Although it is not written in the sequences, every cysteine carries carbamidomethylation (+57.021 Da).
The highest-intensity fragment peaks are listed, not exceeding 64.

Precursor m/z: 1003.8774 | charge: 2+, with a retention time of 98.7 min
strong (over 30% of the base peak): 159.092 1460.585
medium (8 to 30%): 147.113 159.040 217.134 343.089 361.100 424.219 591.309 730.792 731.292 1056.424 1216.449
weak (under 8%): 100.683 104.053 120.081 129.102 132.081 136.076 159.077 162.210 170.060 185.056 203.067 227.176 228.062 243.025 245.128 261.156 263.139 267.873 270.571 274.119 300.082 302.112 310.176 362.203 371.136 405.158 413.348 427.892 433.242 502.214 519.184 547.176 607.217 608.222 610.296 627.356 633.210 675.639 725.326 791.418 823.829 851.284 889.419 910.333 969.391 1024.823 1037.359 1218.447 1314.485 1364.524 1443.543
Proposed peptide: (carb)-DSDWPFCSDEDWNYK
Match confidence: almost certain, 99%
Chemical formula: C88H111N21O32S
Bond coverage: 11 of 14
From protein: Fibrinogen alpha chain (FGA, P02671)
Position in protein: 49-63
Protein's organism: Homo sapiens
Residues the ladder does not order: S2-D3, P5-F6, D9-E10
Fragment assignments: F immonium 120.081, y1-H2O 129.102, Y immonium 136.076, y1 147.113, b1 159.040, W immonium 159.092, internal-SD-H2O 185.056, internal-SD 203.067, internal-PF-CO 217.134, b2-H2O 228.062, internal-PF 245.128, internal-DW-CO 274.119, internal-DW 302.112, y2 310.176, b3-H2O 343.089, b3 361.100, internal-PFC 405.158, y3 424.219, a4 519.184, b4 547.176, internal-PFCSD 607.217, y4 610.296, y5 725.326, y11 2+ 730.792, y11 2+ M+1 731.292, y12 2+ 823.829, y7 969.391, y8 1056.424, y9 1216.449, y11-NH3 1443.543, y11 1460.585

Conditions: The sample comes from Homo sapiens. Metastatic castration resistant prostate cancer tissues obtained at rapid autopsy were profiled by phosphoproteomics and integrated with mutational and transcriptomic data to infer activated kinases and signaling networks per patient. Patient pathway profiles were compared with prostate cancer cell lines such as 22Rv1. Proteins were cut into peptides with trypsin. The spectra were recorded with HCD fragmentation.